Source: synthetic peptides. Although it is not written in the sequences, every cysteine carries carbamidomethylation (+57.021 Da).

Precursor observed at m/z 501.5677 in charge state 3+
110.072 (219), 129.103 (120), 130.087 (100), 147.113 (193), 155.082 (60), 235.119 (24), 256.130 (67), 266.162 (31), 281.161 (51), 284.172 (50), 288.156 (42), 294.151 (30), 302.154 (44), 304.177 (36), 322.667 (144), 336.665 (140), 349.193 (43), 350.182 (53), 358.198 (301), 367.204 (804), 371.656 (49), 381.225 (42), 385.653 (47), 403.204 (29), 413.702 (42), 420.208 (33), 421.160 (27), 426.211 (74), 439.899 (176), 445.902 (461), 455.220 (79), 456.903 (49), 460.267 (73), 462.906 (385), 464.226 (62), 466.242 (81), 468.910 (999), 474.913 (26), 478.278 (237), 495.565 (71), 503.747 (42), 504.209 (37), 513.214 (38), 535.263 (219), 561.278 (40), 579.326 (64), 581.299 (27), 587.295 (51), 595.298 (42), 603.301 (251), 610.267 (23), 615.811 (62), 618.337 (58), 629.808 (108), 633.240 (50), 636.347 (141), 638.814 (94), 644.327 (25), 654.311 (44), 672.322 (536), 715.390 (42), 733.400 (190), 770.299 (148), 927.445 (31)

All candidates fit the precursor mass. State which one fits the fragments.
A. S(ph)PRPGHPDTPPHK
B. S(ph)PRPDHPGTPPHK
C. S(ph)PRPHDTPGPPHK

B (S(ph)PRPDHPGTPPHK). Matching b and y ions: 8 for A, 14 for B and 11 for C.

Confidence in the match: 99%
Fragment matches: immonium H at 110.072 | y1-H2O at 129.103 | y1-NH3 at 130.087 | y1 at 147.113 | internal PG at 155.082 | internal HP at 235.119 | internal PGT at 256.130 | y2-H2O at 266.162 | y5-H2O 2+ at 281.161 | y2 at 284.172 | b6-H3PO4 2+ at 336.665 | y7-H2O 2+ at 358.198 | y7 2+ at 367.204 | y3 at 381.225 | b6 2+ at 385.653 | b8-H3PO4 2+ at 413.702 | b3 at 421.160 | y12 3+ at 445.902 | y4-H2O at 460.267 | b9-H3PO4 2+ at 464.226 | internal PRPD at 466.242 | parent-H3PO4 3+ at 468.910 | y4 at 478.278 | parent-H2O 3+ at 495.565 | b9-H2O 2+ at 504.209 | b9 2+ at 513.214 | b5-H3PO4 at 535.263 | b11-H3PO4 2+ at 561.278 | y5 at 579.326 | internal PGTPPH at 587.295 | internal PRPDH at 603.301 | b11 2+ at 610.267 | y6-H2O at 618.337 | b12-H3PO4 2+ at 629.808 | b5 at 633.240 | y6 at 636.347 | b6-H3PO4 at 672.322 | y7-H2O at 715.390 | y7 at 733.400 | b6 at 770.299 | b9-H3PO4 at 927.445